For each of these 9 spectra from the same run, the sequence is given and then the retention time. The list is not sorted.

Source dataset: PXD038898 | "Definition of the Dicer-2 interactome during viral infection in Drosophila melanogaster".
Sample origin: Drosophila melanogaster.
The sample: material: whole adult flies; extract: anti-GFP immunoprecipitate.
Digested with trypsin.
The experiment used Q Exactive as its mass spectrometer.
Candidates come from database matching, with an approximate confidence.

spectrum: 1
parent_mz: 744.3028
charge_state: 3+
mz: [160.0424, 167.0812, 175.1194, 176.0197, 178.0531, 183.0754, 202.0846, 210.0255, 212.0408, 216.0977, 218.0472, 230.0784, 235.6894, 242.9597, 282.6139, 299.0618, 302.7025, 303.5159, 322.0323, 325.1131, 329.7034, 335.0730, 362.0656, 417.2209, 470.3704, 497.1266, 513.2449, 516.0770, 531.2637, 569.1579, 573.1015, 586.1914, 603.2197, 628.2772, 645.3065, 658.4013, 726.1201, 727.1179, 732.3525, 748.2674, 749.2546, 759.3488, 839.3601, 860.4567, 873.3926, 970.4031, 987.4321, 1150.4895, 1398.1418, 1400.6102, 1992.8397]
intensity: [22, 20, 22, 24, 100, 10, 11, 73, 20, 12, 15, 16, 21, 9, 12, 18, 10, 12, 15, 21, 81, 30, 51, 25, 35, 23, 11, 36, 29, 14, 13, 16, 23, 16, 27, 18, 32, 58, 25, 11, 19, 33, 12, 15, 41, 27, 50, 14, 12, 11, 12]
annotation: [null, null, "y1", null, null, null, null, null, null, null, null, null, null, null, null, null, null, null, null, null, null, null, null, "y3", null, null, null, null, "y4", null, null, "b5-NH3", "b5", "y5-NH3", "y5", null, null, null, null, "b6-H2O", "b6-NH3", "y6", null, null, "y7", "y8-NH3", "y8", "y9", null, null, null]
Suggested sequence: QMDNNYSNNYNNNNNNQR
Chance of being right: 99%
Eluted at 45.9 min

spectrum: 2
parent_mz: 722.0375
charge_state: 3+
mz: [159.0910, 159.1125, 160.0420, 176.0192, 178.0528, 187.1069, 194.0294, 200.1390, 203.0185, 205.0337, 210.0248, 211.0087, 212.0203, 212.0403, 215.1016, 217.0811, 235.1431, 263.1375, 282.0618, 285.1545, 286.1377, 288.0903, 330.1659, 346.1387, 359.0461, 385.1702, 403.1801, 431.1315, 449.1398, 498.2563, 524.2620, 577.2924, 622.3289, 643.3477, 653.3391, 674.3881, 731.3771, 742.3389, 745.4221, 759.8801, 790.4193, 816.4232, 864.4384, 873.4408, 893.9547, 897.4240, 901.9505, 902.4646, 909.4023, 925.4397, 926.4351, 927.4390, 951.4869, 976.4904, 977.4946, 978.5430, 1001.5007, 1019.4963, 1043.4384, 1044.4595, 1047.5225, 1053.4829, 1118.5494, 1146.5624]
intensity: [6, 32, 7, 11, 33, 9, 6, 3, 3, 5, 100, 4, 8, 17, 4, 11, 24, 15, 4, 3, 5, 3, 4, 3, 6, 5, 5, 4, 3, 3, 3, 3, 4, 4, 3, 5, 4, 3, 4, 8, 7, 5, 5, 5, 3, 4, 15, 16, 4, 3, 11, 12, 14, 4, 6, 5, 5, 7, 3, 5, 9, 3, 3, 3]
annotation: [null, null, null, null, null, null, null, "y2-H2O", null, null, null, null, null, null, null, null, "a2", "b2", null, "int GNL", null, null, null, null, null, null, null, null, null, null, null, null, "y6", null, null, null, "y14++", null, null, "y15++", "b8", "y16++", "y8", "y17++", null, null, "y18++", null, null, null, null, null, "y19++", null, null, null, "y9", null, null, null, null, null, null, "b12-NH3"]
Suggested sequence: VYVGNLGSSASKHEIEGAFAK
Chance of being right: 99%
Eluted at 116.5 min

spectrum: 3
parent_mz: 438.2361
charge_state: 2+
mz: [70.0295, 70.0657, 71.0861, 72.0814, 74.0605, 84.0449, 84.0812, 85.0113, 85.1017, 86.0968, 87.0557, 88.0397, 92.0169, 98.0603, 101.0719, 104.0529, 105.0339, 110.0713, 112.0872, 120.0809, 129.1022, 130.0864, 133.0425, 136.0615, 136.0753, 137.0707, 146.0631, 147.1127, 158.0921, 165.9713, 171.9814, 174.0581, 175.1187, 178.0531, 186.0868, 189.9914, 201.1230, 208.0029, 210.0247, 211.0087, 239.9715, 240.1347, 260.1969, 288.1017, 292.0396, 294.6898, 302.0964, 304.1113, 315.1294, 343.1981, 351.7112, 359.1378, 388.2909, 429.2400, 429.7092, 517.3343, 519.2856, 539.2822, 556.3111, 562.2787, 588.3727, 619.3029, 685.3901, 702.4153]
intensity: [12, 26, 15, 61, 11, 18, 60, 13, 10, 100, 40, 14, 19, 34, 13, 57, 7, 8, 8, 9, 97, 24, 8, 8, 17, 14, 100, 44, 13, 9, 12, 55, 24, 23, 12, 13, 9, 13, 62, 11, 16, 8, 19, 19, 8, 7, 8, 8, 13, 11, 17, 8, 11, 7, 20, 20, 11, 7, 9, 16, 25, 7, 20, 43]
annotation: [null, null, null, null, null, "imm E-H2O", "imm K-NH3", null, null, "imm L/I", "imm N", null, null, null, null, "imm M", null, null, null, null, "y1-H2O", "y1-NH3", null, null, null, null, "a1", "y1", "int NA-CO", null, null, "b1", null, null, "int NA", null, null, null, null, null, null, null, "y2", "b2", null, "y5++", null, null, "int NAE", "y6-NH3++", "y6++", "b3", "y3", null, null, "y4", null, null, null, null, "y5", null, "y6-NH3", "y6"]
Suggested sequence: (ac)-MNAEKLK
Chance of being right: 99%
Eluted at 46.5 min

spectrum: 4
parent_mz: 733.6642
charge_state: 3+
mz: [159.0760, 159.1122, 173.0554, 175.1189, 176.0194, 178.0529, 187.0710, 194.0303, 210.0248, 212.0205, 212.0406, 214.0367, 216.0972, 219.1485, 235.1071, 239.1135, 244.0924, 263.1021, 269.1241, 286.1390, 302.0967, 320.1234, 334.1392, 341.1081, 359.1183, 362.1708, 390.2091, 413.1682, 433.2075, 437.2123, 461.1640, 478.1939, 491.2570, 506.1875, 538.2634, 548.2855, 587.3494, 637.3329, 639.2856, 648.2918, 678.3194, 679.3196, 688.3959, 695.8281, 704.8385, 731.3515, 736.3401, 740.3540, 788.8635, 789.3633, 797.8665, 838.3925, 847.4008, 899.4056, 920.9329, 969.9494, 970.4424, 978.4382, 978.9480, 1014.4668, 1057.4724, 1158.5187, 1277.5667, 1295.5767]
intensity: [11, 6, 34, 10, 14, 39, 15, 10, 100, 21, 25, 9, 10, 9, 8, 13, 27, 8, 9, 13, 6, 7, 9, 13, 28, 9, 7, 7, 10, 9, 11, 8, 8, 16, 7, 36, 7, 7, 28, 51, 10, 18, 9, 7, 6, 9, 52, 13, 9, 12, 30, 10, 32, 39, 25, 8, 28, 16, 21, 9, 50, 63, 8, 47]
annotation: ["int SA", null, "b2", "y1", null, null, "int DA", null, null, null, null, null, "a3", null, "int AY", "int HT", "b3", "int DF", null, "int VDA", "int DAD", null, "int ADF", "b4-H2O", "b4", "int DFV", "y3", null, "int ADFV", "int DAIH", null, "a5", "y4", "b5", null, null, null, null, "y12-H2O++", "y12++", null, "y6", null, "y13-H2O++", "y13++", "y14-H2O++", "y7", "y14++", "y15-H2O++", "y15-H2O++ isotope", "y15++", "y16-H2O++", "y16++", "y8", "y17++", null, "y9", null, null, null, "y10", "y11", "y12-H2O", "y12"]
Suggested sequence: GDADFVDAIHTSAYGMGTSQR
Chance of being right: 99%
Eluted at 110.3 min

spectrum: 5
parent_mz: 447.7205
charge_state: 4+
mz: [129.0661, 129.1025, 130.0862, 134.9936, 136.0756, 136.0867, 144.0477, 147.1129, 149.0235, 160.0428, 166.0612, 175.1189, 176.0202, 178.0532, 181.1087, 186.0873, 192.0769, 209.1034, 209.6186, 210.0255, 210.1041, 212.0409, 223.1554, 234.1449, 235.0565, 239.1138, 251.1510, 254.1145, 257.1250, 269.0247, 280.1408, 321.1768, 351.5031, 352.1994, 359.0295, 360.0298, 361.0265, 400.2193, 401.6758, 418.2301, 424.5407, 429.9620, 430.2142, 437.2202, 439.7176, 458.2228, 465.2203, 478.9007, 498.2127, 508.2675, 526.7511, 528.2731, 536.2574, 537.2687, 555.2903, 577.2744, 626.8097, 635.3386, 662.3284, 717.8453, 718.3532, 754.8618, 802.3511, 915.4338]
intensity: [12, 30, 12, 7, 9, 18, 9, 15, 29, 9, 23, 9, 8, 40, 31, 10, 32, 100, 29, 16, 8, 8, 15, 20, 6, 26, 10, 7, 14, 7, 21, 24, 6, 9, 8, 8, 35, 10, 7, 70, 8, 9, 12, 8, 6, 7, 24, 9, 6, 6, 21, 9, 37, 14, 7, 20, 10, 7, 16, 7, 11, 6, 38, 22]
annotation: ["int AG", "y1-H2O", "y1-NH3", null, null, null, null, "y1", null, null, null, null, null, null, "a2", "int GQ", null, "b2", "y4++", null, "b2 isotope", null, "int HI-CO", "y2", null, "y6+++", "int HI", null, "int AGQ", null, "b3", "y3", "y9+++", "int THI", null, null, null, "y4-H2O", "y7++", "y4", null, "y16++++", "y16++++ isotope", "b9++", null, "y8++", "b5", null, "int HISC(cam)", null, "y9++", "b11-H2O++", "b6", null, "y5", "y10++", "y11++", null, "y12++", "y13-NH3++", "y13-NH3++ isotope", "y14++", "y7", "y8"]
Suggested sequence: AHAGQAVTHISC(cam)HPSSK
Chance of being right: 99%
Eluted at 58.5 min

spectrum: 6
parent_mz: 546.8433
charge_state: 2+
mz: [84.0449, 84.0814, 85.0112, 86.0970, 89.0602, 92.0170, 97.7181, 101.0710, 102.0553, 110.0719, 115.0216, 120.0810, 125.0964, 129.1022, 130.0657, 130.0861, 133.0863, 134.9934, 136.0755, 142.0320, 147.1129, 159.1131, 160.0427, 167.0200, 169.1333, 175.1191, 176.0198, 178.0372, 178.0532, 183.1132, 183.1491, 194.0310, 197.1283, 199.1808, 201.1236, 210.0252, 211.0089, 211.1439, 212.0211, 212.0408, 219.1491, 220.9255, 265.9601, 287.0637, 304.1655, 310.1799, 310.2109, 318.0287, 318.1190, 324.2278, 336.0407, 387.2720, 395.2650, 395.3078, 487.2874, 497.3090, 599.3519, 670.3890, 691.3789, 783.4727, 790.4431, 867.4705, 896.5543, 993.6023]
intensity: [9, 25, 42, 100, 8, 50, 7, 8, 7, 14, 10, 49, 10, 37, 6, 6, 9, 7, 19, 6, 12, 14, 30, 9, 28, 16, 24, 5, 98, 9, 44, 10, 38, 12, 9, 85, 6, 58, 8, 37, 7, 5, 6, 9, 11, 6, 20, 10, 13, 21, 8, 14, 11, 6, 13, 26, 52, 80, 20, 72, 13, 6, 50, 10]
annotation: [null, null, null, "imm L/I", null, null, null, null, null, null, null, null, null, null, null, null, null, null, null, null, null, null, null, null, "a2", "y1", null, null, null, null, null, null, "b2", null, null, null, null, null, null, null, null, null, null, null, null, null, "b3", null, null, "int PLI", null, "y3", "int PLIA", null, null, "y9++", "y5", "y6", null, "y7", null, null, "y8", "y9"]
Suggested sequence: VPLIAPDVLR
Chance of being right: 99%
Eluted at 106.9 min

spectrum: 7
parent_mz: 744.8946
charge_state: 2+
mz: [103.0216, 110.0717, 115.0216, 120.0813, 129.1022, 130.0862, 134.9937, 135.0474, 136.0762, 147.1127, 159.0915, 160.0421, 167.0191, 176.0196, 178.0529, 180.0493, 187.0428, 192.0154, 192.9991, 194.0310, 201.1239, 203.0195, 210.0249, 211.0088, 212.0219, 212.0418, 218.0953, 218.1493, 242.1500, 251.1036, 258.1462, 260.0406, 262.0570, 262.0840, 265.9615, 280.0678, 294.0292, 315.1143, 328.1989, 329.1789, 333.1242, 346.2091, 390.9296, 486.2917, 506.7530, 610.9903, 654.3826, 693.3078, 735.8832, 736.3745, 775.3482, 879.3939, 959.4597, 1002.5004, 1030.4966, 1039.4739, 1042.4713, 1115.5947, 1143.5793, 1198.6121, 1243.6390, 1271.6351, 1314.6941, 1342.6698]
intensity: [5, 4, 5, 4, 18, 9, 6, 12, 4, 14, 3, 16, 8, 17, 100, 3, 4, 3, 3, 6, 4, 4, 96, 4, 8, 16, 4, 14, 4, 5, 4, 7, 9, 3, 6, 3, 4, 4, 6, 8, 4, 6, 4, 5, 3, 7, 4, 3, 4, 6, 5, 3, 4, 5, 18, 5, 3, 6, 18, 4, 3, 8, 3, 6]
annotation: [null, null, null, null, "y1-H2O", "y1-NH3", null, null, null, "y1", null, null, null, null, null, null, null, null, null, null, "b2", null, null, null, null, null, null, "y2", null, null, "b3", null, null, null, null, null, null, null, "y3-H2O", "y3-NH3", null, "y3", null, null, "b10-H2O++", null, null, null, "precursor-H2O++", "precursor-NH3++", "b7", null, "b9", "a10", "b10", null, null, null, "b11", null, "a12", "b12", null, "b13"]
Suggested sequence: LSGMDRDLAAIQAK
Chance of being right: 99%
Eluted at 88.8 min

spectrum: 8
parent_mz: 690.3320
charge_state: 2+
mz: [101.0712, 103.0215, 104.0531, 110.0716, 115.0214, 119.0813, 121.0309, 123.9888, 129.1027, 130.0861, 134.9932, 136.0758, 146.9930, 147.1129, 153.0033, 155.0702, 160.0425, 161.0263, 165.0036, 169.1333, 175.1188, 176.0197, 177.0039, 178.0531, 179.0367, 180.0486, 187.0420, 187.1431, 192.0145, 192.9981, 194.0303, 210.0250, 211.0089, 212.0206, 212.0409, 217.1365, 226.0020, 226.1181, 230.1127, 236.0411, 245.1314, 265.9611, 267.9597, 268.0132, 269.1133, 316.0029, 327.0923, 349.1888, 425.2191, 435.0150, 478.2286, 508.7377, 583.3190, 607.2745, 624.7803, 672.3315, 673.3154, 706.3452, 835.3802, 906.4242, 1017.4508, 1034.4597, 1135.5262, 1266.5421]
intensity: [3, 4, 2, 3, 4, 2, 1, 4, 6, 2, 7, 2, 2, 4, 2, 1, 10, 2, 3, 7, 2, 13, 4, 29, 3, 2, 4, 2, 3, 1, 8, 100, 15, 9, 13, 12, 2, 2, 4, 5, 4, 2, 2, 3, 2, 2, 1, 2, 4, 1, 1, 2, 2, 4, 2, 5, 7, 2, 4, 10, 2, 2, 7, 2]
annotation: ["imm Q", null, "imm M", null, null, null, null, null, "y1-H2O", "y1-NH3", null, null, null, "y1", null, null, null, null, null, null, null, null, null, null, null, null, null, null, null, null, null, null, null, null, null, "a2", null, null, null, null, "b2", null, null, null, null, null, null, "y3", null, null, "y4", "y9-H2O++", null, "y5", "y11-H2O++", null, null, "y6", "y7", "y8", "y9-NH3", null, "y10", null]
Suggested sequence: IMTQAEVEEMAK
Chance of being right: 99%
Eluted at 85.9 min

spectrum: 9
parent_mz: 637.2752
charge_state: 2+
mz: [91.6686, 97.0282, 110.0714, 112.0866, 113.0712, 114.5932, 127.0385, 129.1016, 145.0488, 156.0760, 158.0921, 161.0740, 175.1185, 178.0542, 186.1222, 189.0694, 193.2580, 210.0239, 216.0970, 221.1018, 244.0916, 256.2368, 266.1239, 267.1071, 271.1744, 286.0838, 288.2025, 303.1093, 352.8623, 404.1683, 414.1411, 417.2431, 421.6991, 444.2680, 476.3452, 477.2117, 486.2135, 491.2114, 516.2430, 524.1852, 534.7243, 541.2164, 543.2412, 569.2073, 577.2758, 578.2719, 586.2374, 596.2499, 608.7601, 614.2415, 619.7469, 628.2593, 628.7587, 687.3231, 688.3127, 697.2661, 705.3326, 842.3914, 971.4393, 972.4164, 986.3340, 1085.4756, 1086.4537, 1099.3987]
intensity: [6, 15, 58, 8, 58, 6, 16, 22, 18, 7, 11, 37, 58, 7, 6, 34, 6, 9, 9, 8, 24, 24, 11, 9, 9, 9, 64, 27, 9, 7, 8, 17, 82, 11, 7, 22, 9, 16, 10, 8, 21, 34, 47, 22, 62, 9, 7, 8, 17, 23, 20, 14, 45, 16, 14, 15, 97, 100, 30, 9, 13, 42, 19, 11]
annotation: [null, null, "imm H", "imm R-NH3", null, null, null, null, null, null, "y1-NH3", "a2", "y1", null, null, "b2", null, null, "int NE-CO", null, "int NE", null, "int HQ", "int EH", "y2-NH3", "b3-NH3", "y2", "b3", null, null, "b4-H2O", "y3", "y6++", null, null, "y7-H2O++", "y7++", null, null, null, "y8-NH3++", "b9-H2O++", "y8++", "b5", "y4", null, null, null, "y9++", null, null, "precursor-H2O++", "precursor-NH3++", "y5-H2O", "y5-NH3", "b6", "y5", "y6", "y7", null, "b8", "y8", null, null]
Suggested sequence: GMNEHQC(cam)ELR
Chance of being right: 99%
Eluted at 36.1 min